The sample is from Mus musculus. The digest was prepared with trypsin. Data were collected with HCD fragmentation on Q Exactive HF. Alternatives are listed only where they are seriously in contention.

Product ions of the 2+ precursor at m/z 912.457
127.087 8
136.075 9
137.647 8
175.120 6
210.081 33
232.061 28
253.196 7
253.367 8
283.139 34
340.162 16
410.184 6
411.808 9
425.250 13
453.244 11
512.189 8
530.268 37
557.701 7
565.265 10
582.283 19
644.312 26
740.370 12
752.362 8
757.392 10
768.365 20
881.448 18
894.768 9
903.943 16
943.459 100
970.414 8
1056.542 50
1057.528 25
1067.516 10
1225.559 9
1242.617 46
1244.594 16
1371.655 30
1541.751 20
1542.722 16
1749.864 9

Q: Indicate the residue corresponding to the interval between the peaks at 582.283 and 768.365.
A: The interval measures 186.082 and matches tryptophan (W), residue mass 186.079.

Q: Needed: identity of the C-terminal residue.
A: Arginine, R.

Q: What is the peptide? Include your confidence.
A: PGQGLEWIGEINPSNGR - secure

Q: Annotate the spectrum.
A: 175.120 is y1, 530.268 is y5, 644.312 is y6, 757.392 is y7, 943.459 is y9, 1056.542 is y10, 1242.617 is y11, 1371.655 is y12, 1541.751 is y14, 283.139 is b3, 340.162 is b4, 453.244 is b5, 582.283 is b6, 768.365 is b7, 881.448 is b8, 1067.516 is b10, 740.370 is y7-NH3, 565.265 is b6-NH3, 127.087 is a2, 425.250 is a5, 903.943 is precursor-NH3^2

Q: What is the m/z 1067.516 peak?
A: m/z 1067.516 is assigned as b10, that is, the first 10 residues (PGQGLEWIGE), charge 1+.